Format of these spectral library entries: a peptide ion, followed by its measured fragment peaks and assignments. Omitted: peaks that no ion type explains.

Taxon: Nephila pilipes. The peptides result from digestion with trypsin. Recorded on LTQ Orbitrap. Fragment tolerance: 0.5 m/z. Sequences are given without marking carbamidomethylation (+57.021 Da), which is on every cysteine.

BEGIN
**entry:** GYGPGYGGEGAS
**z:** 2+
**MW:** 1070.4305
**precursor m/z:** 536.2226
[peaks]
| 221.1 | 2 | <b2>
| 278.1 | 4 | <b3>
| 420.2 | 3 | <y5>
| 432.3 | 5 | <b5>
| 459.2 | 4 | <y6-H2O>
| 477.1 | 83 | <y6>
| 527.1 | 31 | <p-H2O++>
| 577.3 | 8 | <b6-H2O>
| 595.1 | 100 | <b6>
| 640.1 | 5 | <y7>
| 652.3 | 4 | <b7>
| 709.2 | 2 | <b8>
| 794.3 | 11 | <y9>
| 838.2 | 14 | <b9>
| 851.2 | 6 | <y10>
| 966.2 | 19 | <b11>
END
Confidence: 0.99